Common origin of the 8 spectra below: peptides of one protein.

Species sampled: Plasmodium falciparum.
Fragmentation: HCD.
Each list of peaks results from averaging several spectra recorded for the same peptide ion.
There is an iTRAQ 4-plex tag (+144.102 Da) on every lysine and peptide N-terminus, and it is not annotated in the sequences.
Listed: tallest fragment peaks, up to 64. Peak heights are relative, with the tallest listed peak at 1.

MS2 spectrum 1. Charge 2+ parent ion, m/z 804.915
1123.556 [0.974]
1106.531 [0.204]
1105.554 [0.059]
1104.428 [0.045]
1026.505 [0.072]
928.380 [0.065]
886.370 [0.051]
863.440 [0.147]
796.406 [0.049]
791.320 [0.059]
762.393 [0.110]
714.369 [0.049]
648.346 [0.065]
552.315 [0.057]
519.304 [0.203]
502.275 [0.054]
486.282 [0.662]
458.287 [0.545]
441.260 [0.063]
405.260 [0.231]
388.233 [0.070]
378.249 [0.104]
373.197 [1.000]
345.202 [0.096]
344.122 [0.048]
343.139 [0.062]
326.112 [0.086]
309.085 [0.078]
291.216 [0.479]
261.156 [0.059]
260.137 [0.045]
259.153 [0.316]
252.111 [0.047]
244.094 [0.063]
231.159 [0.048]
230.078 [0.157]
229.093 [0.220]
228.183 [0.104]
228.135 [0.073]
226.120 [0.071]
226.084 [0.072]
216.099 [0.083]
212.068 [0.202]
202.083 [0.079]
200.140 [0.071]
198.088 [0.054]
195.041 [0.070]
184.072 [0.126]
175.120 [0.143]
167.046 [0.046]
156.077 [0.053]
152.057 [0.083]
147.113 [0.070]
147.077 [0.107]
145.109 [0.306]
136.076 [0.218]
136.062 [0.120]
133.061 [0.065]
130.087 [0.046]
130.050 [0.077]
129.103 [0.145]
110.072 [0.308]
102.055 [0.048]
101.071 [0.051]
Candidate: NNIPYTNENNK
Confidence: 99%
Peak labels:
y1 +K	291.22
y2 +N	405.26
y3 +N	519.30
y4 +E	648.35
y5 +N	762.39
y6 +T	863.44
y7 +Y	1026.51
y8 +P	1123.56
b1 +N	259.15
b2 +N	373.20
b3 +I	486.28
y2-NH3	388.23
y3-NH3	502.28
y8-H2O	1105.55
y8-NH3	1106.53
a1	231.16
a2	345.20
a3	458.29
p-NH3²⁺	796.41
int TN-H2O	198.09
int NI-CO	200.14
int TN	216.10
int NE-H2O	226.08
int NI	228.14
int NN	229.09
int NE	244.09
immonium E	102.06
immonium Y	136.08
tag ion	145.11

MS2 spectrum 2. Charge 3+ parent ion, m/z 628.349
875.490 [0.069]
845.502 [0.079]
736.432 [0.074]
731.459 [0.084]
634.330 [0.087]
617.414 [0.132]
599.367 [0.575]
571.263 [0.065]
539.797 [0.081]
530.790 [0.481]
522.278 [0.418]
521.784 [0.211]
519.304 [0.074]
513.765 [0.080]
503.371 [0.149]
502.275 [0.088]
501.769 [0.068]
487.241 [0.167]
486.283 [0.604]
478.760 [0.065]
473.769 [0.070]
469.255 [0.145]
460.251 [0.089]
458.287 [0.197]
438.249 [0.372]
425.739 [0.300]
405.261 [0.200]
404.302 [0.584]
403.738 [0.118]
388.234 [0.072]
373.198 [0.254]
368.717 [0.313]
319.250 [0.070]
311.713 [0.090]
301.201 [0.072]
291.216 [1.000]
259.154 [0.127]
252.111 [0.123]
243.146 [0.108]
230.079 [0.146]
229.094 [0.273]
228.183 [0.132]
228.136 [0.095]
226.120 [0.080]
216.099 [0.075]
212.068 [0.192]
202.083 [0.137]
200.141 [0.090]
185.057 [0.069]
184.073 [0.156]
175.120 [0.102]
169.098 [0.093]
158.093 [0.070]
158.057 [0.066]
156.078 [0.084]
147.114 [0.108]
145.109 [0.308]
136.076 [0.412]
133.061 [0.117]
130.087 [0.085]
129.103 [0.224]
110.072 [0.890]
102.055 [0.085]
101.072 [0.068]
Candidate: NNIIHNSTNNNVLK
Confidence: 99%
Peak labels:
y1 +K	291.22
y2 +L	404.30
y3 +V	503.37
y4 +N	617.41
y5 +N	731.46
y6 +N	845.50
b1 +N	259.15
b2 +N	373.20
b3 +I	486.28
b4 +I	599.37
b5 +H	736.43
b5²⁺	368.72
b6²⁺ +N	425.74
b7²⁺ +S	469.26
y10-NH3²⁺	634.33
b7-H2O²⁺	460.25
a3	458.29
int NS-H2O	184.07
int NI-CO	200.14
int NS	202.08
int TN	216.10
int NI	228.14
int NN	229.09
int HN	252.11
immonium H	110.07
tag ion	145.11

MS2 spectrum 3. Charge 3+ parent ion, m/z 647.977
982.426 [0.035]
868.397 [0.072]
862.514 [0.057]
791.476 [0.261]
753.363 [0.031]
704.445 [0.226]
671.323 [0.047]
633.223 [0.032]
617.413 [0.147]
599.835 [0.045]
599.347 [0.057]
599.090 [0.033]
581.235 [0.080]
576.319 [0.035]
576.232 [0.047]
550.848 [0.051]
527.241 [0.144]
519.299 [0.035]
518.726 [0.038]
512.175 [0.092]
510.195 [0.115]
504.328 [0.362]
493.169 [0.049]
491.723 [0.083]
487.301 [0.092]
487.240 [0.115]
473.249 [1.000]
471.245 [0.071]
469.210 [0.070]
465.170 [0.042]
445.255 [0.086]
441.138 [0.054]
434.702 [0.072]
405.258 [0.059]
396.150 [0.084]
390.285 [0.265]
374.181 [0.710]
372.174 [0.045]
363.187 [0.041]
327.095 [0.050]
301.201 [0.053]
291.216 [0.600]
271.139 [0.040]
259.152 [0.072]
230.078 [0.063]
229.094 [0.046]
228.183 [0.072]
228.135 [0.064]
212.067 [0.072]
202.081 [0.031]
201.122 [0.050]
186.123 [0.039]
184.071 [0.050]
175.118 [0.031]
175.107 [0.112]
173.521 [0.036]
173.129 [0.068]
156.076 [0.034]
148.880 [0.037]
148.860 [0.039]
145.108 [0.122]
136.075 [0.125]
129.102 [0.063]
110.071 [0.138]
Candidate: NDVPS(ph)NDNASSLNVK
Confidence: 99%
Peak labels:
y1 +K	291.22
y2 +V	390.29
y3 +N	504.33
y4 +L	617.41
y5 +S	704.45
y6 +S	791.48
y7 +A	862.51
b1 +N	259.15
b2 +D	374.18
b3 +V	473.25
y3-NH3	487.30
b6-H3PO4	753.36
b7-H3PO4	868.40
a3	445.26
int SL-CO	173.13
int SL	201.12
int ND-CO	202.08
int LN	228.14
int ND	230.08
tag ion	145.11

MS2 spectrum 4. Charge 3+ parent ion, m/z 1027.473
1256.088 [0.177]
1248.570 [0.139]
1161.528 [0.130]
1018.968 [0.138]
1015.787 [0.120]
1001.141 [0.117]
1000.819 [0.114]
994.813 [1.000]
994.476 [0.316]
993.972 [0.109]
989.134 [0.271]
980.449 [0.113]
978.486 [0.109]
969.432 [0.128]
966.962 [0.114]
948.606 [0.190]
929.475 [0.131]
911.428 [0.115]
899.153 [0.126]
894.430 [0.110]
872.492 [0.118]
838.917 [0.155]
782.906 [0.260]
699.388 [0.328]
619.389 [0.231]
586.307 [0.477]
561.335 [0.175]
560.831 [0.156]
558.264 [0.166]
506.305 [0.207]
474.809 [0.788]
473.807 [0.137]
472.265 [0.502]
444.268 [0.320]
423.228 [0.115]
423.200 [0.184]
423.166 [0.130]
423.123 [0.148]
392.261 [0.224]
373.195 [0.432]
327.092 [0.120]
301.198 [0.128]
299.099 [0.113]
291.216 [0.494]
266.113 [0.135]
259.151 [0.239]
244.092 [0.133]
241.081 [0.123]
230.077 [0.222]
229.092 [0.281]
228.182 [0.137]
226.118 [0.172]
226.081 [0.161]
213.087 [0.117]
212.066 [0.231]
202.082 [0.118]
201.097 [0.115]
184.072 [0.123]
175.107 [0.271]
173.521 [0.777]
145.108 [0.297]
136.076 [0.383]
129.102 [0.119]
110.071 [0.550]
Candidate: NNVNINDS(ph)YEEGEEEGDGKLNTK
Confidence: 95%
Also possible: NNVNINDSY(ph)EEGEEEGDGKLNTK [5%]
Peak labels, assuming the first:
y1 +K	291.22
y2 +T	392.26
y3 +N	506.31
y4 +L	619.39
y6 +GK	948.61
y6²⁺	474.81
y8²⁺ +GD	560.83
y12²⁺	782.91
b1 +N	259.15
b2 +N	373.20
b3 +V	472.27
b4 +N	586.31
b5 +I	699.39
y4-H2O²⁺	301.20
y13-NH3²⁺	838.92
y20-H3PO4²⁺	1256.09
b7-NH3	911.43
a3	444.27
p-H3PO4³⁺	994.81
int ND-CO	202.08
int ND	230.08
immonium Y	136.08
tag ion	145.11
y8²⁺ isotope	561.34

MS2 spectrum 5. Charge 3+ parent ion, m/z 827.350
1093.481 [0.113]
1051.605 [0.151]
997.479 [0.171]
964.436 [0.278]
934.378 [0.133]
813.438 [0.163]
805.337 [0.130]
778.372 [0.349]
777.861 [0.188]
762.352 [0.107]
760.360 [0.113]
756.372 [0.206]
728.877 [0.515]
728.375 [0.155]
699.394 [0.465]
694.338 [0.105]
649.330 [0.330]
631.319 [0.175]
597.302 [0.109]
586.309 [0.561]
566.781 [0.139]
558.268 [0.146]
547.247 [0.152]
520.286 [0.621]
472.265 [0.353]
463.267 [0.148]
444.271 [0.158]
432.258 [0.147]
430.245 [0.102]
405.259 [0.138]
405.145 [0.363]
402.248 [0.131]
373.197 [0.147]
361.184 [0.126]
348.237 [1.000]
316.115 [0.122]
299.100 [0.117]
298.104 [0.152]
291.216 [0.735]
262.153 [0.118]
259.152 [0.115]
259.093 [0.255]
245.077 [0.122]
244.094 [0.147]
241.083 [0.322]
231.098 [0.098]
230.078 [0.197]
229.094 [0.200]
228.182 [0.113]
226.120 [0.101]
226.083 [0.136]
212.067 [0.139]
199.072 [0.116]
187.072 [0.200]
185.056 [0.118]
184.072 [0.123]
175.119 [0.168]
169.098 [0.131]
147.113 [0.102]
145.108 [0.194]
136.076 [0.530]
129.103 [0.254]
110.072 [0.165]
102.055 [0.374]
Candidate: NNVNINDS(ph)YEEGEEEGDGK
Confidence: 95%
Peak labels:
y1 +K	291.22
y2 +G	348.24
y3 +D	463.27
y4 +G	520.29
y5 +E	649.33
y6 +E	778.37
y8 +GE	964.44
y9 +E	1093.48
y9²⁺	547.25
b1 +N	259.15
b2 +N	373.20
b3 +V	472.27
b4 +N	586.31
b5 +I	699.39
b6 +N	813.44
y5-H2O	631.32
y6-H2O	760.36
b8-H3PO4	997.48
a3	444.27
int EG	187.07
int ND	230.08
int EE-CO	231.10
int EE-H2O	241.08
int EE	259.09
int EEG-H2O	298.10
int EEG	316.12
immonium E	102.06
immonium Y	136.08
tag ion	145.11

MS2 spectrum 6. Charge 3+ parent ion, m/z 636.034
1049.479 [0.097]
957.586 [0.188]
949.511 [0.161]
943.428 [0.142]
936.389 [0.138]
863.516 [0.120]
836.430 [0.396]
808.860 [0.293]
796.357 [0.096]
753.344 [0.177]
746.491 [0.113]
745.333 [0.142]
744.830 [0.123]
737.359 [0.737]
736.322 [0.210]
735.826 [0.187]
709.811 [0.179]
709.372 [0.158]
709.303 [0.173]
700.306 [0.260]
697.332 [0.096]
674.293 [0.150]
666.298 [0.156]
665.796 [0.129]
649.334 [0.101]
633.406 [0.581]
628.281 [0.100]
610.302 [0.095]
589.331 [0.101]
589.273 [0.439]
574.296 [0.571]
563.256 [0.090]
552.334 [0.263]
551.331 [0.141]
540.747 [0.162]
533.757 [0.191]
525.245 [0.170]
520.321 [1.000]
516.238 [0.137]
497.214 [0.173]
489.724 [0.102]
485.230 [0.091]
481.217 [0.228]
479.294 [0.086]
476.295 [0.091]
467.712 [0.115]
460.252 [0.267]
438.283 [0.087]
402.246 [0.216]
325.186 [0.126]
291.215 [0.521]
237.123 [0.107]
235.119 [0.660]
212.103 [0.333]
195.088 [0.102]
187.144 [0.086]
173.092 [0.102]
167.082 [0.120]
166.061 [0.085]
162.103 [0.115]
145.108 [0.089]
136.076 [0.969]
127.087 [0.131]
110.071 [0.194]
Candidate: SLDNYVLPNIITQK
Confidence: 99%
Peak labels:
y1 +K	291.22
y3 +TQ	520.32
y4 +I	633.41
y5 +I	746.49
y7 +PN	957.59
y7²⁺	479.29
b3 +SLD	460.25
b4 +N	574.30
b5 +Y	737.36
b6 +V	836.43
b7 +L	949.51
y2-NH3	402.25
a5	709.37
int PN	212.10
int LPN	325.19
immonium Y	136.08
tag ion	145.11

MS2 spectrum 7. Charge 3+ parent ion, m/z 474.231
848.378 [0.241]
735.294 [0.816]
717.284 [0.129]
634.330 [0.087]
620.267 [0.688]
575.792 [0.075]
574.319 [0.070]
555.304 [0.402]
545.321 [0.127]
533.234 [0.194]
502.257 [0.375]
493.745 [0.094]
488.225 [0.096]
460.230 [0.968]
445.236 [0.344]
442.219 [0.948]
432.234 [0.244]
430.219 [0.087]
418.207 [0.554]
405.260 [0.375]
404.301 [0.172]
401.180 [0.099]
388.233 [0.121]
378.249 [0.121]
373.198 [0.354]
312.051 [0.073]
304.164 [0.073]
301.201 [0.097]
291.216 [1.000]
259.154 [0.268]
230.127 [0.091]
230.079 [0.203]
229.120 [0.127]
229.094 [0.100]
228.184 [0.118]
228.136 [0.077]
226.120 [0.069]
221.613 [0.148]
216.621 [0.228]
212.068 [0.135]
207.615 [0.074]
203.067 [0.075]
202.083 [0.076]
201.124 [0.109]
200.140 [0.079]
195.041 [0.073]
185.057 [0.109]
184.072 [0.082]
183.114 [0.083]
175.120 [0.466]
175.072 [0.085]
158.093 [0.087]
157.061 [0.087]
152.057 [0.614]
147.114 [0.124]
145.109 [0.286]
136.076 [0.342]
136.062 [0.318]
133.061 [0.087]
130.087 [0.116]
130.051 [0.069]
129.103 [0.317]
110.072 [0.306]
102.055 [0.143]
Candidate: NNSIIDSDNER
Confidence: 99%
Peak labels:
y1 +R	175.12
y2 +E	304.16
y3 +N	418.21
y4 +D	533.23
y5 +S	620.27
y6 +D	735.29
y7 +I	848.38
b1 +N	259.15
b2 +N	373.20
b3 +S	460.23
y1-NH3	158.09
y3-NH3	401.18
y6-H2O	717.28
b3-H2O	442.22
b4-H2O	555.30
a3	432.23
int DS-CO	175.07
int SI-H2O	183.11
int NS-H2O	184.07
int DS-H2O	185.06
int SI	201.12
int NS	202.08
int DS	203.07
int ID	229.12
int DN	230.08
immonium E	102.06
tag ion	145.11

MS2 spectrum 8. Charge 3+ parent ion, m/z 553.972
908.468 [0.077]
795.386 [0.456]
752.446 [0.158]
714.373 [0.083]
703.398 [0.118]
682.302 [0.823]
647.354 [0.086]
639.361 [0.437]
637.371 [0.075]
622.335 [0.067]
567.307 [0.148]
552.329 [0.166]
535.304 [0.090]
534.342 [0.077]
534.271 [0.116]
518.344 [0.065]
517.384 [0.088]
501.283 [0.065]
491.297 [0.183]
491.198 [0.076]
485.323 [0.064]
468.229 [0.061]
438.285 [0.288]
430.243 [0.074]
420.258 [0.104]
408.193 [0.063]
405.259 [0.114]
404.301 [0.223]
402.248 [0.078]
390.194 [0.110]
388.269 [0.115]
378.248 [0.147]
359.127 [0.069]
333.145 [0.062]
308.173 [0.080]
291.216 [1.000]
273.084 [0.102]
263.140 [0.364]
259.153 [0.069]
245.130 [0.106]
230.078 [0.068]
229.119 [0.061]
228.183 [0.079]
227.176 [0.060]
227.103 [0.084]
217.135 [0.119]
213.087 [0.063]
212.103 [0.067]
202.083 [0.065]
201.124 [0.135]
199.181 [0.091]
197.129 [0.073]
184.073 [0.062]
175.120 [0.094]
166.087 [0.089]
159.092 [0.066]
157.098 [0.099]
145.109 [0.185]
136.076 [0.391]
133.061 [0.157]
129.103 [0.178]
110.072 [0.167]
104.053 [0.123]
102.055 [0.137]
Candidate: NMYEILLSNFK
Confidence: 99%
Peak labels:
y1 +K	291.22
y2 +F	438.29
y3 +N	552.33
y4 +S	639.36
y5 +L	752.45
b1 +N	259.15
b2 +M	390.19
b4 +YE	682.30
b5 +I	795.39
b6 +L	908.47
y3-NH3	535.30
y4-NH3	622.34
int SN-H2O	184.07
int IL-CO	199.18
int LS	201.12
int SN	202.08
int IL	227.18
immonium E	102.06
immonium M	104.05
immonium Y	136.08
tag ion	145.11

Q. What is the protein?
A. MATH and LRR domain-containing protein PFE0570w (PFE0570w, Q8I3Z1).